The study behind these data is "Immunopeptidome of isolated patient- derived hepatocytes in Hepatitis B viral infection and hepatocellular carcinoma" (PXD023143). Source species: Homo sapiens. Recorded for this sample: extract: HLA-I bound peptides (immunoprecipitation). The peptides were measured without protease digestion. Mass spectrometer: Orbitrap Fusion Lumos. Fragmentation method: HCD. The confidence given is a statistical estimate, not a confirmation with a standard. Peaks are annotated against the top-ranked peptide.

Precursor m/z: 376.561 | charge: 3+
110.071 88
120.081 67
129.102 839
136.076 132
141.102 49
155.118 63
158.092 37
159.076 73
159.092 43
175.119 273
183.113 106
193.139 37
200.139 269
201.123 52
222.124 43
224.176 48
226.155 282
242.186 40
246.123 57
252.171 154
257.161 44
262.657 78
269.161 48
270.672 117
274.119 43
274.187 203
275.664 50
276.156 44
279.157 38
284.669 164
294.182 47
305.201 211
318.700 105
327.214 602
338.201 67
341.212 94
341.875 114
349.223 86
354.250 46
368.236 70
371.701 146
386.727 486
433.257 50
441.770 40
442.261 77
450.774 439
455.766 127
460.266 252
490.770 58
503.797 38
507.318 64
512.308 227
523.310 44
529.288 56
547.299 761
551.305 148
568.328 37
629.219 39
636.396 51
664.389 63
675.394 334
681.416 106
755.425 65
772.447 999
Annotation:
175.119: y1
274.187: y2
460.266: y3
547.299: y4
675.394: y5
338.201: y5++
772.447: y6
386.727: y6++
450.774: y7++
507.318: y8++
158.092: y1-NH3
257.161: y2-NH3
222.124: y3-NH3++
529.288: y4-H2O
755.425: y6-NH3
441.770: y7-H2O++
442.261: y7-NH3++
200.139: a2
226.155: int(KP)
242.186: int(LK)
246.123: int(SW-CO)
274.119: int(SW)
354.250: int(KPK)
159.092: Imm-W
First choice: NLKPKSWVR
Match confidence: very high, 99%
Runners-up: none in contention
Modified residues: none; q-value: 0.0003; Protein: Transcription elongation factor SPT5 (SUPT5H, O00267)